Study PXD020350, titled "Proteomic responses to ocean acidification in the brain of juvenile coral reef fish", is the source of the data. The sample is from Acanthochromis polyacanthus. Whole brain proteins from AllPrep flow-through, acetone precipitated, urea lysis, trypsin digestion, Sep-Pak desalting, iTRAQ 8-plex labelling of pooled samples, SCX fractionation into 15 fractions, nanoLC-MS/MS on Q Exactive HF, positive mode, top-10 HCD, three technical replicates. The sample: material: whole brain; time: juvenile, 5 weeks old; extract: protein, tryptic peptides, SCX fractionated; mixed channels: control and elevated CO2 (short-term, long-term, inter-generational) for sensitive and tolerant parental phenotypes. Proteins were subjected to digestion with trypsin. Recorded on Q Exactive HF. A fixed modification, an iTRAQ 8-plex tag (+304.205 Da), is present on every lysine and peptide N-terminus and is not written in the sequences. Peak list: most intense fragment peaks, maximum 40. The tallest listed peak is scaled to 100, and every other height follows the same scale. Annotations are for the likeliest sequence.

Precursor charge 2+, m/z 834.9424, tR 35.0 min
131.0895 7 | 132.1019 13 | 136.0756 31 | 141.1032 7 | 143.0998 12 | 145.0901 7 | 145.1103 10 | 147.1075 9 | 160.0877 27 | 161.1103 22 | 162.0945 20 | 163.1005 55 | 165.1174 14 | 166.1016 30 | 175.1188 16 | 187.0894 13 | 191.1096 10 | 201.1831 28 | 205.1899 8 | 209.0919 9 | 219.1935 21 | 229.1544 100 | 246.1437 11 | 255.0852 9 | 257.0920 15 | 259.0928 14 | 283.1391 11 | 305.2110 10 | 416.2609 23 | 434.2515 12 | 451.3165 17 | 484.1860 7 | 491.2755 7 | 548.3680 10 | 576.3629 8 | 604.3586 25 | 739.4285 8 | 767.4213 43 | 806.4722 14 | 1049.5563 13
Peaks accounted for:
| m/z | ion |
|---|---|
| 132.1019 | y1 |
| 136.0756 | immonium Y |
| 229.1544 | y2 |
| 283.1391 | internal-PAN |
| 305.2110 | tag ion |
| 434.2515 | b1 |
| 491.2755 | b2 |
| 576.3629 | a3 |
| 604.3586 | b3 |
| 739.4285 | a4 |
| 767.4213 | b4 |
| 1049.5563 | b7 |
What it could be: {"EGLYPANYVEPI": "near certain"}
PTMs: only the fixed ones
Calculated mass: 1667.8713 Da
Explained intensity: 39%
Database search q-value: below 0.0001
Protein's organism: Acanthochromis polyacanthus
Precursor neutral mass: 1667.870 Da
Residues the ladder does not order: P5-N7, Y8-E10